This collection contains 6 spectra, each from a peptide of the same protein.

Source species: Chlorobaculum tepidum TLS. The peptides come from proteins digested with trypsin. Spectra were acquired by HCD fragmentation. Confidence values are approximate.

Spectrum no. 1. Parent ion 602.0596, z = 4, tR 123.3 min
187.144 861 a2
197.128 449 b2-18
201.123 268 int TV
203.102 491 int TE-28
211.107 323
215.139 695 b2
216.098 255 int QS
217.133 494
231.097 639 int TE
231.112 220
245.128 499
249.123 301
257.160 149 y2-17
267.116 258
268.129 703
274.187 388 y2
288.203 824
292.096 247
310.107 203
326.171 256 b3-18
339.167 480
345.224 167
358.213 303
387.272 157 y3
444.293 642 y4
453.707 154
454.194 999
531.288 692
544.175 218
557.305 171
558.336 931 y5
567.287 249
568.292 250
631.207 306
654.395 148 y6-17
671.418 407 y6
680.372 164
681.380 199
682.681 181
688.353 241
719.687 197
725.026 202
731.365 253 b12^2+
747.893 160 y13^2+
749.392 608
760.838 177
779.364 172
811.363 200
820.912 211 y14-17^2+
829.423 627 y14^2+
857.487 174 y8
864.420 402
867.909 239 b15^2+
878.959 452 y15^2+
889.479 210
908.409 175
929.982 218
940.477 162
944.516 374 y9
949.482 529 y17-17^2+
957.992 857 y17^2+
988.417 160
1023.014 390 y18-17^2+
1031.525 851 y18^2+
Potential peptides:
- LTEFGTVYRHEQSGELNGLVR (confidence 0.99)

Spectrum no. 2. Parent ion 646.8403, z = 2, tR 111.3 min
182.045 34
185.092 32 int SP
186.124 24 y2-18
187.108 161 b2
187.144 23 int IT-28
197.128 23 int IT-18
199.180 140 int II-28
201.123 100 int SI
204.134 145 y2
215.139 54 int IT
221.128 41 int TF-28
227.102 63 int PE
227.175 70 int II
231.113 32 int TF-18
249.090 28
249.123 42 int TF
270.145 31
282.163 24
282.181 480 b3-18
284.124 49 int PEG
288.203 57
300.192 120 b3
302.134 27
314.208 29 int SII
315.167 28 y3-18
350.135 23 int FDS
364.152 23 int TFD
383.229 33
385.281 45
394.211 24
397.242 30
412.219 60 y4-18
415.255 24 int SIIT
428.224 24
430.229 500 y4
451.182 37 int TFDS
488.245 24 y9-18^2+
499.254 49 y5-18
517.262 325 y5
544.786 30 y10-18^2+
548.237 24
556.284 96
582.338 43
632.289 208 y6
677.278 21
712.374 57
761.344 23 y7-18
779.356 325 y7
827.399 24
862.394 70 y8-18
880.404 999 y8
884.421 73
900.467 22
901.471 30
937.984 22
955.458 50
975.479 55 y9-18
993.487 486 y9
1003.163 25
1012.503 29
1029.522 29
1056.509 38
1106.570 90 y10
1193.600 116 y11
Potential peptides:
- VSIITFDSPEGK (confidence 0.99)

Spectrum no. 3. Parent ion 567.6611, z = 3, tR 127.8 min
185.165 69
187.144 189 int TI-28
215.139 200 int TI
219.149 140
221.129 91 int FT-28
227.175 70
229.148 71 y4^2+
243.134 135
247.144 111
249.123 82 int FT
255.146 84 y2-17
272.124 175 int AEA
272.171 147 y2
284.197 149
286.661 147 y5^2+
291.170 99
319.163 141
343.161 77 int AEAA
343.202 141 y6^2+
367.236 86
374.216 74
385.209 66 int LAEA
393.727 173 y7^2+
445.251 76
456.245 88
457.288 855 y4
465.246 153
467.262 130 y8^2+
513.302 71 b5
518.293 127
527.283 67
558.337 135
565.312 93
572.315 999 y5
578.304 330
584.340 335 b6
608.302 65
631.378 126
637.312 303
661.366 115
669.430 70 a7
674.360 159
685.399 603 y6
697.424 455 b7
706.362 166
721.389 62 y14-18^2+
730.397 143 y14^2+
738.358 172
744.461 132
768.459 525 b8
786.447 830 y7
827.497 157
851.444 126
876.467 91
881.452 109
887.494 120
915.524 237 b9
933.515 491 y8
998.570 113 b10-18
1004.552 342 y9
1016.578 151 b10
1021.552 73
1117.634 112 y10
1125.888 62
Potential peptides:
- KLAEAALAFTIDGKPR (confidence 0.99)

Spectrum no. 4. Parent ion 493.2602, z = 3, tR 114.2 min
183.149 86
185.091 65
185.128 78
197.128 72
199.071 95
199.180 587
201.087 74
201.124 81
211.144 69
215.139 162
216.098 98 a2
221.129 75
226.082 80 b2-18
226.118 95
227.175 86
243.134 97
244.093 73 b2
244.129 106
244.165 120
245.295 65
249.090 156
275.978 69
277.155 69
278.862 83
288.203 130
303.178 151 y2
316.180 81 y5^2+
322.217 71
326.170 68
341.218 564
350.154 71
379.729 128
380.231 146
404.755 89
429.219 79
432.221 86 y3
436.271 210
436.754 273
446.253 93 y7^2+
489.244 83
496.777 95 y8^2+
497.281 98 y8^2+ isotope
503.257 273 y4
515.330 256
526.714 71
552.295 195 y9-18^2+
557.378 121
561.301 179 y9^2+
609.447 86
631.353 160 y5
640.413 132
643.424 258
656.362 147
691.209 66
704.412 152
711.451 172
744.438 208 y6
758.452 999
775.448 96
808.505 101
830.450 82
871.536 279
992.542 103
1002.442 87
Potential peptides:
- NELETFLKAEQR (confidence 0.99)

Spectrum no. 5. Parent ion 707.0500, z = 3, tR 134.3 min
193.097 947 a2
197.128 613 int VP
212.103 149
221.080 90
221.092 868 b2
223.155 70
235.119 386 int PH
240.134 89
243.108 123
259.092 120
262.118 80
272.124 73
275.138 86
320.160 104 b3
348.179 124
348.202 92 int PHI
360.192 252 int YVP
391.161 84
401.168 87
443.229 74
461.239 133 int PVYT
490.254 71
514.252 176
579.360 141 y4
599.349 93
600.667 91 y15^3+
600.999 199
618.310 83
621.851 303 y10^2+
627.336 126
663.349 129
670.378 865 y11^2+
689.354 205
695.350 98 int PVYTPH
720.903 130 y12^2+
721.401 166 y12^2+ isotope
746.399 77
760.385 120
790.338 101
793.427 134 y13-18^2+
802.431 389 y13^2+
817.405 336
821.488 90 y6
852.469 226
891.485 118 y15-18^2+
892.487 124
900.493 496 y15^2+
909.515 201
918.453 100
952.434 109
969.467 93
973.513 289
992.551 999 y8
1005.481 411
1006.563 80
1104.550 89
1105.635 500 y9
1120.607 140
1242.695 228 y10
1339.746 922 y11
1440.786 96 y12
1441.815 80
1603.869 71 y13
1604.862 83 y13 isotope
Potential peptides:
- GYVPVYTPHIGNIELYKR (confidence 0.99)
Likely also present: NGAFDPSTIGSVPNVGLM(ox)AQK, charge 3, m/z 707.02; its peaks: b3 at 243.108; y6 at 663.349; b8 at 790.338; y9 at 973.513

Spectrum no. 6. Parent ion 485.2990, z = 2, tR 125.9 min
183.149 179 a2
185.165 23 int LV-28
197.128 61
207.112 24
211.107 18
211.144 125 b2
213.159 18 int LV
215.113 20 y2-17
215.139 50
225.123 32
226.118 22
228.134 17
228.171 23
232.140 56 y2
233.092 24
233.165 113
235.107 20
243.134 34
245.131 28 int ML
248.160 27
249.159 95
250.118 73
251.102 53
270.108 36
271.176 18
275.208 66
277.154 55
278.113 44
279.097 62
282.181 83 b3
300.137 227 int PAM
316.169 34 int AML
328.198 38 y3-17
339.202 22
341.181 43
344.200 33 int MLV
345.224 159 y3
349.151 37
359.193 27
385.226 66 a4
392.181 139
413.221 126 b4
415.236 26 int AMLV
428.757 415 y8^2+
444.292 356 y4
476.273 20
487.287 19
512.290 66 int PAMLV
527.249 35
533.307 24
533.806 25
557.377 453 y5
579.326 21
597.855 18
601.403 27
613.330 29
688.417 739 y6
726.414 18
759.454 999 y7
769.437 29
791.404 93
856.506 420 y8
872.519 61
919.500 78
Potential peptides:
- IPAMLVIGR (confidence 0.99)

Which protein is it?
Threonine--tRNA ligase (thrS, Q8KAN0).

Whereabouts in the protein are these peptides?
KLAEAALAFTIDGKPR (39-54), VSIITFDSPEGK (66-77), NELETFLKAEQR (286-297), GYVPVYTPHIGNIELYKR (300-317), LTEFGTVYRHEQSGELNGLVR (372-392), IPAMLVIGR (611-619).

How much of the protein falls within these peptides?
88/657 residues (13%).